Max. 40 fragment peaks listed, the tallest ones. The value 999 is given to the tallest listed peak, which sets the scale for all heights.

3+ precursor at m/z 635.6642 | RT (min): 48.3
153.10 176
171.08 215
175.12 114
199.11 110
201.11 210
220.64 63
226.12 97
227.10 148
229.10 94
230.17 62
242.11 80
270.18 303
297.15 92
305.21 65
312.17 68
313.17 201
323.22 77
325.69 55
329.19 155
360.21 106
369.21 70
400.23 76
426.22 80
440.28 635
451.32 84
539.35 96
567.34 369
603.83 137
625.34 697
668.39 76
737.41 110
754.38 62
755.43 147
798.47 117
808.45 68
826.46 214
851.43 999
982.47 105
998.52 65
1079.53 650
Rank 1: [+304.2071]-YVTSAPMPEPQAPGR
Estimated probability: 0.99
PTMs: a TMTpro tag on the N-terminus; Mass error: -4.1 ppm; Explained intensity: 80%; Cleavages seen: 11 of 14; Residues whose order the peaks leave open: Y1-V2, P10-Q11, P13-G14
Peaks accounted for:
175.12,y(1)
329.19,y(3)
400.23,y(4)
625.34,y(6)
313.17,y(6)^2
754.38,y(7)
851.43,y(8)
426.22,y(8)^2
982.47,y(9)
1079.53,y(10)
567.34,b(2)
668.39,b(3)
755.43,b(4)
826.46,b(5)
312.17,y(3)-NH3
737.41,b(4)-H2O
808.45,b(5)-H2O
440.28,a(1)
539.35,a(2)
798.47,a(5)
199.11,internal-PE-CO
201.11,internal-PM-CO
226.12,internal-PQ
227.10,internal-PE
229.10,internal-PM
297.15,internal-PQA
305.21,whole tag

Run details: Taxonomy: Homo sapiens. The protein sample was treated with trypsin for digestion. MS2 spectra: HCD, acquired on Orbitrap Exploris 480.